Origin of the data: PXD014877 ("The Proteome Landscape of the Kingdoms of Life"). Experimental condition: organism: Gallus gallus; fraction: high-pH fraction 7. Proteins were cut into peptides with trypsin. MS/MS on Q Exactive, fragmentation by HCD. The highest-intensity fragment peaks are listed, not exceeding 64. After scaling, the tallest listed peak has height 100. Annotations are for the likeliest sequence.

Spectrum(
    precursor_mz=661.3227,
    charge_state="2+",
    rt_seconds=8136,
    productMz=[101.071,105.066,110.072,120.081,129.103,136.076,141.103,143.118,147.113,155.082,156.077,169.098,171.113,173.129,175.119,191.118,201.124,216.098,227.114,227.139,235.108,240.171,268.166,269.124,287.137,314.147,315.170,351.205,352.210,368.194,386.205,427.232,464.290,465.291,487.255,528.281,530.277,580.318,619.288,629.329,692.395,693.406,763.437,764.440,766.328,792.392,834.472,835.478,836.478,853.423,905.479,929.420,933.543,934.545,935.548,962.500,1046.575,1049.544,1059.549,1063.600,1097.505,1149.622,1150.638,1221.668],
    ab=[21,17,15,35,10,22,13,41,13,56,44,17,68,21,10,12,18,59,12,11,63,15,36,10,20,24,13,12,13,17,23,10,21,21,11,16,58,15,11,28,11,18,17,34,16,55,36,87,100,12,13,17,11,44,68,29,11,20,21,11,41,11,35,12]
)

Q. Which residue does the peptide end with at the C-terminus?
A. H, histidine.

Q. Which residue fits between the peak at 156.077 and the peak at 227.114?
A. The residue mass of alanine (A) is 71.037, which matches the gap of 71.037.

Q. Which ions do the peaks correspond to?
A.
- a2, 235.108
- y10++, 530.277
- y7, 792.392
- y1, 156.077
- int. PGI, 268.166
- Imm-F, 120.081
- y9, 962.500
- y6, 629.329
- y3, 314.147
- Imm-Y, 136.076
- y10, 1059.549
- y5, 528.281
- Imm-H, 110.072
- y6++, 315.170
- y8, 905.479
- y2, 227.114
- y4, 427.232

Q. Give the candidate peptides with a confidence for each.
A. DFPGIYTTISAH
Confidence in the match: 99%

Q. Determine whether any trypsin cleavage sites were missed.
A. There are none.

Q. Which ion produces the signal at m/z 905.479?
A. Peak m/z 905.479 -> y8: the last 8 residues (IYTTISAH), charge 1+.

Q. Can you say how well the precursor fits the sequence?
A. Taking 661.3248 as the calculated m/z, the error equals -3.2 ppm.